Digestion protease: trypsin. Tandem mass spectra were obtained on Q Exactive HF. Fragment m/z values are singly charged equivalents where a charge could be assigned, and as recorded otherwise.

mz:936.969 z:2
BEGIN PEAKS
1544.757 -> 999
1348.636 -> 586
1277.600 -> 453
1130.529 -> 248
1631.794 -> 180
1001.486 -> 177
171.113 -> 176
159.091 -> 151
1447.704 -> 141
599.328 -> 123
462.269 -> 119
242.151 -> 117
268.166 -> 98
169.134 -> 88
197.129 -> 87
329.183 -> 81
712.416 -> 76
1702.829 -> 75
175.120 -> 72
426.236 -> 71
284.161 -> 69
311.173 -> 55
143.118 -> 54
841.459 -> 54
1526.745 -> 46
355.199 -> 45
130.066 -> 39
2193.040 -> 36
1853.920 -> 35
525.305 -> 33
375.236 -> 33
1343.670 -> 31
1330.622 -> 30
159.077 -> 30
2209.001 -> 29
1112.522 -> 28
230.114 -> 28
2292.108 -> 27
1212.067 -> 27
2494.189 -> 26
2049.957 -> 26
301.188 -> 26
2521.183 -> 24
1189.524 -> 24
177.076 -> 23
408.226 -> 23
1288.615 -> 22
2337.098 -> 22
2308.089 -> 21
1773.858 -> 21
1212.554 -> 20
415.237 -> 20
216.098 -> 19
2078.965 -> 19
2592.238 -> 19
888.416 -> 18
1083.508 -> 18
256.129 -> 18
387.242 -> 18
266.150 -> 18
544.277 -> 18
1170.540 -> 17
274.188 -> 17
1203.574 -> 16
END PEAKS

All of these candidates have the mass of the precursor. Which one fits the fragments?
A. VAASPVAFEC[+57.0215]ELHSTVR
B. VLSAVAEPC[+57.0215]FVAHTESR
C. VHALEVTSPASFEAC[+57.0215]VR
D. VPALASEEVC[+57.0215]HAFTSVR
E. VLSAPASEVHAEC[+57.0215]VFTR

A
A count of matched b and y ions gives 21 for A, 3 for B, 3 for C, 6 for D and 2 for E.

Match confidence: 99%
Explained peaks:
m/z 175.120: y1
m/z 274.188: y2
m/z 375.236: y3
m/z 462.269: y4
m/z 599.328: y5
m/z 712.416: y6
m/z 841.459: y7
m/z 1001.486: y8
m/z 1130.529: y9
m/z 1277.600: y10
m/z 1348.636: y11
m/z 1447.704: y12
m/z 1544.757: y13
m/z 1631.794: y14
m/z 1702.829: y15
m/z 1773.858: y16
m/z 171.113: b2
m/z 242.151: b3
m/z 329.183: b4
m/z 426.236: b5
m/z 525.305: b6
m/z 1112.522: y9-H2O
m/z 1330.622: y11-H2O
m/z 1526.745: y13-H2O
m/z 311.173: b4-H2O
m/z 408.226: b5-H2O
m/z 143.118: a2
m/z 301.188: a4
m/z 159.077: internal AS
m/z 169.134: internal PV-CO
m/z 197.129: internal PV
m/z 230.114: internal AAS
m/z 256.129: internal ASP
m/z 266.150: internal SPV-H2O
m/z 268.166: internal PVA
m/z 284.161: internal SPV
m/z 355.199: internal ASPV
m/z 415.237: internal PVAF
m/z 544.277: internal PVAFE